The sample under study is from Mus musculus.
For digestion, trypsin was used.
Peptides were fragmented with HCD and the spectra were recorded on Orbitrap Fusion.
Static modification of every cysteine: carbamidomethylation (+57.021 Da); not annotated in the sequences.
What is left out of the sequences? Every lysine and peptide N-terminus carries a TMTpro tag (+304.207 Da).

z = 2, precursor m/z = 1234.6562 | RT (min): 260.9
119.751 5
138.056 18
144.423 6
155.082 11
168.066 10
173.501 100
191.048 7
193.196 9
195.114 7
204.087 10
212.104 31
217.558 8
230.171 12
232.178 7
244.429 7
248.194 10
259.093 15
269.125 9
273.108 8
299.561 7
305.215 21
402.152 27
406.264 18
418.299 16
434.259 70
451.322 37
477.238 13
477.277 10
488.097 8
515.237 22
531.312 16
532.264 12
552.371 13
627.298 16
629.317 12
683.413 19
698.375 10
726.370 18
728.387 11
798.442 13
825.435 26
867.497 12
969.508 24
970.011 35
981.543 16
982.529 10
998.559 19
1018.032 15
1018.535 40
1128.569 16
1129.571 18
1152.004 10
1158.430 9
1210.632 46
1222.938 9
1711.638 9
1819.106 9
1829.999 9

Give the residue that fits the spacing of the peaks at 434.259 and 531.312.
The gap amounts to 97.053; the matching residue is proline (P) at residue mass 97.053.

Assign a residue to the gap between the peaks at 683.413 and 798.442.
Taking the difference yields 115.029, in agreement with aspartate (D), residue mass 115.027.

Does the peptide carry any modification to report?
Nope.

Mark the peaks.
m/z 434.259: b1
m/z 1210.632: y8
m/z 451.322: y1
m/z 970.011: y15++ isotope
m/z 969.508: y15++
m/z 305.215: cleaved tag
m/z 998.559: y6
m/z 683.413: y3
m/z 406.264: a1
m/z 627.298: internal PPPGMF
m/z 981.543: y6-NH3
m/z 531.312: b2
m/z 1018.032: y16++
m/z 552.371: y2
m/z 798.442: y4
m/z 532.264: internal PGMFV
m/z 629.317: internal PPGMFV

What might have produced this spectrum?
EPPPGMFVVPDTVDMTK 99%

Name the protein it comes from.
Ubiquitin-conjugating enzyme E2 Z (Ube2z, Q3UE37), residues 116 to 132.

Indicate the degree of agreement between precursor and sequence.
Computed m/z 1234.6567, giving -0.4 ppm error.

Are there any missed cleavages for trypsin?
No.